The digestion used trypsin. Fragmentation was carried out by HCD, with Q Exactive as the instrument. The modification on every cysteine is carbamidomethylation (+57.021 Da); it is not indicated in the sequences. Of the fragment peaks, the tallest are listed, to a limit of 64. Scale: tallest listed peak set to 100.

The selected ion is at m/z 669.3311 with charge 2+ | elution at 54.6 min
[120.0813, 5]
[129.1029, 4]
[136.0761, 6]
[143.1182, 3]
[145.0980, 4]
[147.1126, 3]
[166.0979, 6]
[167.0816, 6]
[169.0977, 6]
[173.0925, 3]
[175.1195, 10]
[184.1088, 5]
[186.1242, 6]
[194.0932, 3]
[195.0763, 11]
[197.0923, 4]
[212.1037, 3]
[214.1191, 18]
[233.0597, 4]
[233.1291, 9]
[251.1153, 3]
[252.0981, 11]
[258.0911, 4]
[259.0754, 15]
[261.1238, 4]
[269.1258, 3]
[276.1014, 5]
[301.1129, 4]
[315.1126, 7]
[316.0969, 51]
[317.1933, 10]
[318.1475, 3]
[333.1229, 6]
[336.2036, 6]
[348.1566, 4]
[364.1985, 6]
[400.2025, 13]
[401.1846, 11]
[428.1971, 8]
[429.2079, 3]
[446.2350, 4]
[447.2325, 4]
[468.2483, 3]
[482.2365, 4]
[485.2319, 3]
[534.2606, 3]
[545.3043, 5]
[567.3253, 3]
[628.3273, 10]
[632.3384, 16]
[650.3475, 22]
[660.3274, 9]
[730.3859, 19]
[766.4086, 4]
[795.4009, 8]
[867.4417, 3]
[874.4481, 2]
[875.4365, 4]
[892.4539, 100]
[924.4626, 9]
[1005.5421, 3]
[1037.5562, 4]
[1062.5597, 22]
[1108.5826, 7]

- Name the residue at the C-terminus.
  R, that is, arginine.

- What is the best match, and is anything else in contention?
  QM(+15.99)GLPYSVEAAR (0.99)

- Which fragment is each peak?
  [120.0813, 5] ?
[129.1029, 4] ?
[136.0761, 6] immonium Y
[143.1182, 3] ?
[145.0980, 4] ?
[147.1126, 3] ?
[166.0979, 6] ?
[167.0816, 6] ?
[169.0977, 6] ?
[173.0925, 3] ?
[175.1195, 10] y1
[184.1088, 5] ?
[186.1242, 6] ?
[194.0932, 3] ?
[195.0763, 11] ?
[197.0923, 4] ?
[212.1037, 3] b2-CH4SO
[214.1191, 18] ?
[233.0597, 4] ?
[233.1291, 9] int PY-CO
[251.1153, 3] ?
[252.0981, 11] ?
[258.0911, 4] b2-H2O
[259.0754, 15] b2-NH3
[261.1238, 4] int PY
[269.1258, 3] b3-CH4SO
[276.1014, 5] b2
[301.1129, 4] ?
[315.1126, 7] b3-H2O
[316.0969, 51] b3-NH3
[317.1933, 10] y3
[318.1475, 3] int M(+15.99)GL
[333.1229, 6] b3
[336.2036, 6] ?
[348.1566, 4] int PYS
[364.1985, 6] ?
[400.2025, 13] ?
[401.1846, 11] ?
[428.1971, 8] b4-H2O
[429.2079, 3] y4-NH3
[446.2350, 4] y4
[447.2325, 4] ?
[468.2483, 3] ?
[482.2365, 4] ?
[485.2319, 3] ?
[534.2606, 3] ?
[545.3043, 5] y5
[567.3253, 3] ?
[628.3273, 10] ?
[632.3384, 16] y6
[650.3475, 22] ?
[660.3274, 9] precursor-H2O^2
[730.3859, 19] ?
[766.4086, 4] ?
[795.4009, 8] y7
[867.4417, 3] ?
[874.4481, 2] y8-H2O
[875.4365, 4] ?
[892.4539, 100] y8
[924.4626, 9] ?
[1005.5421, 3] y9
[1037.5562, 4] ?
[1062.5597, 22] y10
[1108.5826, 7] ?

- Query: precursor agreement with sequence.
  Expected m/z 669.3295; deviation +2.3 ppm.

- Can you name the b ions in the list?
  b2 and b3.

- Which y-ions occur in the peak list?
  y1, y3, y4, y5, y6, y7, y8, y9 and y10.